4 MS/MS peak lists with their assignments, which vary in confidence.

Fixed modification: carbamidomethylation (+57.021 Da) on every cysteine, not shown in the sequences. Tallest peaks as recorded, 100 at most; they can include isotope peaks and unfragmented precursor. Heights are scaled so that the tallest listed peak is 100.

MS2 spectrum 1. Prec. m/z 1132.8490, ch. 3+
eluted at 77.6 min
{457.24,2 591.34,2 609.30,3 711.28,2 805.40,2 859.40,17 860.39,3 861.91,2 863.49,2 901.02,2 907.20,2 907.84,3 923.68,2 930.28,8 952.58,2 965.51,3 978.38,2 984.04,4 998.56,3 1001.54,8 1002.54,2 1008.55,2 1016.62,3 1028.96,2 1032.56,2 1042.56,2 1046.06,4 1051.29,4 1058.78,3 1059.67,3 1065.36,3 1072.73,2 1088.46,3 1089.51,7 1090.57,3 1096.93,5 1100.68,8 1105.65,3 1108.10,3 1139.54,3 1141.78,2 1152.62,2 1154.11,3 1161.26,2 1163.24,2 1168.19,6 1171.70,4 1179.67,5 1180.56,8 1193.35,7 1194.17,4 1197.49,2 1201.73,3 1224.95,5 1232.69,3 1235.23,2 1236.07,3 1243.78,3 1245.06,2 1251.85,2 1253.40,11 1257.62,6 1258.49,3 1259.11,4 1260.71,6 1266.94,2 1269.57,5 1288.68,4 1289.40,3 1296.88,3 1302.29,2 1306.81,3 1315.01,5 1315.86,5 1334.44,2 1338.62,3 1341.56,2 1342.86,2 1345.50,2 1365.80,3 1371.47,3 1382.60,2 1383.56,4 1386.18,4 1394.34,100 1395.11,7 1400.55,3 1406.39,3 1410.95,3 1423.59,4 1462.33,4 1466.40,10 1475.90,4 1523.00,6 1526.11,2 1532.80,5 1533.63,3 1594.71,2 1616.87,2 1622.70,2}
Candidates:
- TTENYPNAGLIMNYCRNPDAVAAPYCYTR as its M+1 isotope | very high, 98%
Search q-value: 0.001; Neutral mass: 3395.525 Da (M+1 peak)
Annotation:
- 609.30: b5
- 859.40: y6
- 860.39: y6 13C
- 1001.54: y8
- 1002.54: y8 13C
- 1046.06: y17++
- 1100.68: y9
- 1168.19: y19++
- 1171.70: y10
- 1253.40: y21++
- 1383.56: y12
- 1394.34: y24++
- 1475.90: y25++
- 1532.80: y26++

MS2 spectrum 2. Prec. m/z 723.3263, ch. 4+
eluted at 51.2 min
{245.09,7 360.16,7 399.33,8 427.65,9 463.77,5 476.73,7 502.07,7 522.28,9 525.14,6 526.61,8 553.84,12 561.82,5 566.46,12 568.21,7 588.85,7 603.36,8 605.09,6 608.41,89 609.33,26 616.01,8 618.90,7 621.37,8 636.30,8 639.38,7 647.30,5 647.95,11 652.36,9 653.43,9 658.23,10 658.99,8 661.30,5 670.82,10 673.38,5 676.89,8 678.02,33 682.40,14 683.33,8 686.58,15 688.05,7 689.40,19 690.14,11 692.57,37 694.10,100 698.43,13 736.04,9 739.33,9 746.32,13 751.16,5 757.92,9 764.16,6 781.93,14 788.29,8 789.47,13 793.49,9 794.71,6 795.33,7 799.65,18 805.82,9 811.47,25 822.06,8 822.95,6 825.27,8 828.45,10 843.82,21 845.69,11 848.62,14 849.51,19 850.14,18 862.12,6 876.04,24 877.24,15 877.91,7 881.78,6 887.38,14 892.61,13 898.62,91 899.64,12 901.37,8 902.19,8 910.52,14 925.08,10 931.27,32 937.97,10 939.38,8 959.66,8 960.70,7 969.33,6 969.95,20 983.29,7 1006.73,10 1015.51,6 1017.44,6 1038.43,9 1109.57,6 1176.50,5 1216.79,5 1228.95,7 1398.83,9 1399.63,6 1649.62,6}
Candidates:
- HTQN(-nh3)SSSGQAASSHEQARSSAGERHGSR | very low, 15%
- HTQNSSSGQ(-nh3)AASSHEQARSSAGERHGSR | very low, 15%
- HTQ(-nh3)NSSSGQAASSHEQARSSAGERHGSR | very low, 5%
The doubt is over which residue is modified.
Neutral mass: 2889.276 Da
Annotation (top candidate):
- 245.09: y2-NH3
- 522.28: y10++
- 621.37: b6-NH3
- 673.38: b14-H2O++
- 682.40: b14++
- 692.57: b21-H2O+++
- 910.52: b9
- 939.38: y9-NH3
- 1398.83: y13

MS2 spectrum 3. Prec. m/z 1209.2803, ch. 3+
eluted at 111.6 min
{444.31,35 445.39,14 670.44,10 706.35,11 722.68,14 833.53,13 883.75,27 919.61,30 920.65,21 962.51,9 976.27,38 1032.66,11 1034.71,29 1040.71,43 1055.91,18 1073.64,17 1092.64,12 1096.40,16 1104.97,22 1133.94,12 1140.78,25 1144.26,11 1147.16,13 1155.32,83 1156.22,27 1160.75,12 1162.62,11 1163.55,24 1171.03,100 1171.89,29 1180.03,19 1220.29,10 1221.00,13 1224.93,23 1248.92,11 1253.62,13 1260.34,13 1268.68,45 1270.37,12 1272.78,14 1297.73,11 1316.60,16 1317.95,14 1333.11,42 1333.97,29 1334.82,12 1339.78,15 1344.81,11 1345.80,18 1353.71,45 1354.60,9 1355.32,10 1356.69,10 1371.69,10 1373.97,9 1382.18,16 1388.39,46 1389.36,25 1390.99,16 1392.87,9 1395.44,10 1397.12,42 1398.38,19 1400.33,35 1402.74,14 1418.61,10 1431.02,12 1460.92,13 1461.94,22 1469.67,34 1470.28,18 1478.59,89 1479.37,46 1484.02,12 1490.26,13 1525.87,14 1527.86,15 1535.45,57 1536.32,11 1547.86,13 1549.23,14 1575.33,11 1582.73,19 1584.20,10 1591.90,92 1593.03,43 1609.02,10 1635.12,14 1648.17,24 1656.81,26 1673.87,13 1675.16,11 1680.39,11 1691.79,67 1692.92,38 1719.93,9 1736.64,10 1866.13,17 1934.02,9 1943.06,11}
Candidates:
- DKAQNLYQELLTQEGQASFQGLKDN(deam)VFDGLVR | moderate, 80%
Neutral mass: 3624.819 Da
Annotation:
- 444.31: y4
- 445.39: y4 13C
- 670.44: b6
- 706.35: y6
- 833.53: b7
- 976.27: y18++
- 1040.71: y19++
- 1104.97: y20++ or y29+++
- 1155.32: y21++
- 1163.55: y10
- 1171.03: y31+++
- 1268.68: y23++
- 1316.60: b11
- 1333.11: y24++
- 1344.81: b24-H2O++
- 1353.71: b24++
- 1388.39: y25-H2O++
- 1397.12: y25++
- 1460.92: b26++
- 1461.94: y13
- 1478.59: y26++
- 1527.86: b13-H2O
- 1535.45: y27++
- 1591.90: b28++
- 1609.02: y14
- 1656.81: b14-H2O or y29++
- 1691.79: y30++

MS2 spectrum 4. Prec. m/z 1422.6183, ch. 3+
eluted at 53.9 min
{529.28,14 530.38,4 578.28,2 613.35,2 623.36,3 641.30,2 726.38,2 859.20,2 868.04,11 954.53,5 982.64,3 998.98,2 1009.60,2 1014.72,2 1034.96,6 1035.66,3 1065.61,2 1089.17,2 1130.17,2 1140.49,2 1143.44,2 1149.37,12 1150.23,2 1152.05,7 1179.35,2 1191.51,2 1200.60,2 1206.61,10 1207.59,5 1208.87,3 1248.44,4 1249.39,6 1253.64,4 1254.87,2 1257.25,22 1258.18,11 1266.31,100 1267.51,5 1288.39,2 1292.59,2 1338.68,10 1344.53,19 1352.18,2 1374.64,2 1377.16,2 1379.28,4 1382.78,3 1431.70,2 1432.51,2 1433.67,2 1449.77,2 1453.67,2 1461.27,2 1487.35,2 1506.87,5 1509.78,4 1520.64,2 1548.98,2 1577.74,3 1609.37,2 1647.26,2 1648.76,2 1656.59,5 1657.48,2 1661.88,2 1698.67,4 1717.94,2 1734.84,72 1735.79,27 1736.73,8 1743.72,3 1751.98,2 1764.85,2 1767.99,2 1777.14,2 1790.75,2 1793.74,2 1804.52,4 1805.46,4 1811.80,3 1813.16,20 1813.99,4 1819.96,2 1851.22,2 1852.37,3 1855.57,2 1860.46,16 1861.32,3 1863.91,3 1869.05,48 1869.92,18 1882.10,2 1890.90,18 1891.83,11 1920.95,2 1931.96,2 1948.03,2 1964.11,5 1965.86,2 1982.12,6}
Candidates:
- FSPATHPSEGLEENYCRN(deam)PDNDPQGPWCYTTDPEKR | low, 45%
- FSPATHPSEGLEEN(deam)YCRNPDNDPQGPWCYTTDPEKR | very low, 30%
The doubt is over which residue is modified.
Neutral mass: 4264.833 Da
Annotation (top candidate):
- 529.28: y4
- 530.38: y4 13C
- 613.35: a6
- 623.36: b6-H2O
- 868.04: y14++
- 954.53: b9
- 982.64: y16++
- 1152.05: b20++
- 1253.64: b12
- 1266.31: b22++
- 1338.68: y10-NH3 or y34-H2O+++
- 1344.53: y34+++
- 1379.28: b24++
- 1382.78: b13
- 1509.78: y12
- 1734.84: y14
- 1735.79: y14 13C
- 1811.80: b31++
- 1813.16: y30++
- 1860.46: b32-H2O++
- 1869.05: b32++
- 1882.10: y31++

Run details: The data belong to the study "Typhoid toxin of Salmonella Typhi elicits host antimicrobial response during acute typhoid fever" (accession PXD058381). Sample species: Homo sapiens. Plasma immunodepleted of 14 abundant proteins (MARS-14), acetone precipitated, S-Trap trypsin digestion; nanoLC (125 min gradient, C18) on Orbitrap Elite, label-free quantification with MaxQuant. Digestion enzyme: trypsin. The instrument in this experiment was LTQ Orbitrap Elite; ions were fragmented by CID. The fragment scans are low resolution (about ±0.5 m/z).